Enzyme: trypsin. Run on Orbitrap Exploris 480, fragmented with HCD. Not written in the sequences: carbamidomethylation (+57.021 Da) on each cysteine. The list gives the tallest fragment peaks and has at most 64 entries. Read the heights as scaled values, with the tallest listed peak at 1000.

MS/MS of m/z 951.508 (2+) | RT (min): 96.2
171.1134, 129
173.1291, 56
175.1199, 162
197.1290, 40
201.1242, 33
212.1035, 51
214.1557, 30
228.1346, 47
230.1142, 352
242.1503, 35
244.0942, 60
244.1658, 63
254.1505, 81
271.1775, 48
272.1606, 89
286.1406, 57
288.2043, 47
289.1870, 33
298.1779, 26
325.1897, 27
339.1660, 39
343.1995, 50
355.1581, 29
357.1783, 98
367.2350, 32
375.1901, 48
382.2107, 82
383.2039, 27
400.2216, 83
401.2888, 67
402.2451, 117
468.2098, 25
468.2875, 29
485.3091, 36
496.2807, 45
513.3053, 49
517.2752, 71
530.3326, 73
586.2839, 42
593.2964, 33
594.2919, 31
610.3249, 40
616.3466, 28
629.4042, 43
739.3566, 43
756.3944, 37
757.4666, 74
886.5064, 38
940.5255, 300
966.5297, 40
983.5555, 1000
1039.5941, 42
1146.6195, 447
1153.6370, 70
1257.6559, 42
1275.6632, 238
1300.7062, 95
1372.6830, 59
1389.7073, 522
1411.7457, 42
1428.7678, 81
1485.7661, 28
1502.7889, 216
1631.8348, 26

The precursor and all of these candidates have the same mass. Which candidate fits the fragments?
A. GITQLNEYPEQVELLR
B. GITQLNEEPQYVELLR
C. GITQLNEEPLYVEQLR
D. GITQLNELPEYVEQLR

Answer: A
Matched fragment ions of the b and y series: 18 for A, 15 for B, 11 for C and 13 for D.

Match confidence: highly likely
What each peak is:
| m/z | ion |
|---|---|
| 171.1134 | b2 |
| 175.1199 | y1 |
| 212.1035 | internal TQ-H2O |
| 214.1557 | internal QL-CO |
| 228.1346 | internal LN |
| 230.1142 | internal TQ |
| 242.1503 | internal QL |
| 244.0942 | internal NE |
| 244.1658 | a3 |
| 254.1505 | b3-H2O |
| 271.1775 | y2-NH3 |
| 272.1606 | b3 |
| 288.2043 | y2 |
| 325.1897 | internal ITQ-H2O |
| 339.1660 | internal LNE-H2O |
| 343.1995 | internal ITQ |
| 357.1783 | internal LNE |
| 382.2107 | b4-H2O |
| 400.2216 | b4 |
| 401.2888 | y3 |
| 485.3091 | a5 |
| 496.2807 | b5-NH3 |
| 513.3053 | b5 |
| 530.3326 | y4 |
| 610.3249 | b6-NH3 |
| 629.4042 | y5 |
| 756.3944 | b7 |
| 757.4666 | y6 |
| 886.5064 | y7 |
| 966.5297 | y8-NH3 |
| 983.5555 | y8 |
| 1146.6195 | y9 |
| 1257.6559 | y10-H2O |
| 1275.6632 | y10 |
| 1372.6830 | b12 |
| 1389.7073 | y11 |
| 1485.7661 | y12-NH3 |
| 1502.7889 | y12 |